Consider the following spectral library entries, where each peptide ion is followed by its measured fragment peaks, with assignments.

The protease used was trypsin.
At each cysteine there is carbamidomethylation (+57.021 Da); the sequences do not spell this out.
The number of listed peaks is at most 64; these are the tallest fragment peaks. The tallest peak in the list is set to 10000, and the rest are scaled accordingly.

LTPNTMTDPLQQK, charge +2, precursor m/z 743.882
101.07,1210 "immonium Q"
110.07,359
120.08,1369
129.07,423
129.10,1625 "y1-18"
130.09,742 "y1-17"
136.08,2302
142.12,435
147.11,1428 "y1"
171.08,445
175.12,2153
187.14,1262 "a2"
198.09,367 "internal NT-18"
212.10,4313 "internal PN"
214.42,2914
214.43,1482
215.14,986 "b2"
216.10,390 "internal NT"
229.12,1167
235.14,385
242.15,361 "internal LQ"
257.16,413 "y2-18"
258.14,947 "y2-17"
272.11,352
275.17,1142 "y2"
277.12,802
295.14,427 "internal TPN-18"
301.06,359
303.33,621
313.15,2364 "internal TPN"
328.19,1323
351.17,745
385.22,896 "y3-18"
386.20,1204 "y3-17"
403.23,345 "y3"
412.26,350
427.25,371
475.26,351
527.23,342
532.31,671
556.30,846
613.37,10000 "y5"
613.42,400
619.30,383
627.81,1996 "y11-18^2+"
636.82,4074 "y11^2+"
642.25,686
660.26,1927 "internal PNTMTD"
690.35,895
727.40,934
728.39,1224 "y6"
761.39,1106
798.37,834
829.44,3645 "y7"
870.40,428
889.45,1099
923.44,347
930.38,441
960.48,1779 "y8"
998.48,961
1043.52,379 "y9-18"
1061.53,3312 "y9"
1175.57,1585 "y10"
1272.62,1885 "y11"
Confidence: firm

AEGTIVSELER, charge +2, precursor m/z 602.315
102.06,940 "immonium E"
110.07,760
120.08,933
129.10,876
130.09,331
136.08,991
147.11,941
155.08,954
157.13,1346
159.08,548 "internal GT"
173.09,4226 "a2"
175.12,2386 "y1"
185.13,961
185.16,563 "internal IV-28"
187.07,336 "internal EG"
187.14,385 "internal TI-28"
201.09,3203 "b2"
201.12,1428
203.12,539
213.16,367 "internal IV"
214.79,346
214.81,837
215.14,358 "internal TI"
226.15,521
244.17,356
254.15,1147
258.11,809 "b3"
258.14,319
267.12,697
270.11,536
298.10,327
304.16,410 "y2"
314.13,529
341.14,1779 "b4-18"
359.15,946 "b4"
365.18,356
383.19,539
389.21,331
398.22,326
400.22,336 "y3-17"
402.24,524
417.24,1141 "y3"
423.22,362
426.23,913
454.23,638 "b5-18"
493.27,354 "y9-18^2+"
515.33,409
546.29,781 "y4"
551.28,328
586.37,702
633.32,6895 "y5"
669.40,637
704.41,435
714.38,359 "y6-18"
732.39,10000 "y6"
746.42,452
842.50,909
845.47,4761 "y7"
908.44,426
946.51,934 "y8"
947.50,562
985.53,674 "y9-18"
1003.54,6348 "y9"
1018.53,750
Confidence: firm